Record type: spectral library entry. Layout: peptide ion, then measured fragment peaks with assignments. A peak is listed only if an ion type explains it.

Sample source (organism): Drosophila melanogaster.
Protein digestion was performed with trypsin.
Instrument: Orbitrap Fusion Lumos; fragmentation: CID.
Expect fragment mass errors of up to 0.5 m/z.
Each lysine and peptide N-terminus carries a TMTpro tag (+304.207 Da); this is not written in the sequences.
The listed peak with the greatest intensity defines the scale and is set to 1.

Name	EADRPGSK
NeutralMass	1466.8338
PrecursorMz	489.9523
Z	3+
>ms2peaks
1) 346.8, 0.17 <y4++>
2) 388.7, 1.00 <b4++>
3) 424.9, 0.89 <y5++>
4) 434.2, 0.15 <b1>
5) 437.3, 0.10 <b5++>
6) 451.5, 0.61 <y1>
7) 452.4, 0.10 <y1 isotope>
8) 484.0, 0.33 <prec-H2O+++>
9) 505.2, 0.06 <b2>
10) 518.1, 0.77 <y7++>
11) 595.4, 0.06 <y3>
12) 620.2, 0.62 <b3>
13) 621.3, 0.10 <b3 isotope>
14) 692.4, 0.53 <y4>
15) 693.4, 0.11 <y4 isotope>
16) 759.4, 0.09 <b4-NH3>
//
Probability correct: 0.99

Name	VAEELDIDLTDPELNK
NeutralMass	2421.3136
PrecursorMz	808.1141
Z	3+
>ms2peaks
1) 451.3, 0.32 <y1>
2) 452.8, 0.70 <y5++>
3) 475.4, 0.03 <b2>
4) 481.4, 0.11 <b6++>
5) 510.3, 0.11 <y6++>
6) 548.4, 0.07 <y2-NH3>
7) 560.8, 0.08 <y7++>
8) 565.4, 0.75 <y2>
9) 566.4, 0.18 <y2 isotope>
10) 595.5, 0.28 <b8++>
11) 604.4, 0.05 <b3>
12) 617.5, 0.07 <y8++>
13) 652.1, 0.44 <b9++>
14) 675.1, 0.05 <y9++>
15) 678.5, 0.24 <y3>
16) 679.5, 0.11 <y3 isotope>
17) 702.7, 0.67 <b10++>
18) 733.4, 0.08 <b4>
19) 734.4, 0.05 <b4 isotope>
20) 751.2, 0.12 <b11-H2O++>
21) 790.4, 0.18 <y4-NH3>
22) 791.4, 0.08 <y4-NH3 isotope>
23) 799.5, 0.05 <b12-H2O++>
24) 846.5, 0.14 <b5>
25) 847.5, 0.05 <b5 isotope>
26) 873.3, 0.08 <b13++>
27) 886.6, 0.06 <y5-H2O>
28) 887.5, 0.15 <y5-NH3>
29) 888.5, 0.08 <y5-NH3 isotope>
30) 904.6, 1.00 <y5>
31) 905.5, 0.51 <y5 isotope>
32) 929.8, 0.32 <b14++>
33) 961.6, 0.23 <b6>
34) 962.5, 0.13 <b6 isotope>
35) 1002.6, 0.05 <y6-NH3>
36) 1019.6, 0.37 <y6>
37) 1020.6, 0.24 <y6 isotope>
38) 1074.6, 0.34 <b7>
39) 1075.6, 0.25 <b7 isotope>
40) 1103.7, 0.03 <y7-NH3>
41) 1120.6, 0.14 <y7>
42) 1121.6, 0.10 <y7 isotope>
43) 1189.6, 0.22 <b8>
44) 1190.7, 0.14 <b8 isotope>
45) 1302.7, 0.14 <b9>
46) 1303.7, 0.09 <b9 isotope>
47) 1403.8, 0.11 <b10>
48) 1518.8, 0.47 <b11>
49) 1519.8, 0.51 <b11 isotope>
//
Probability correct: 0.99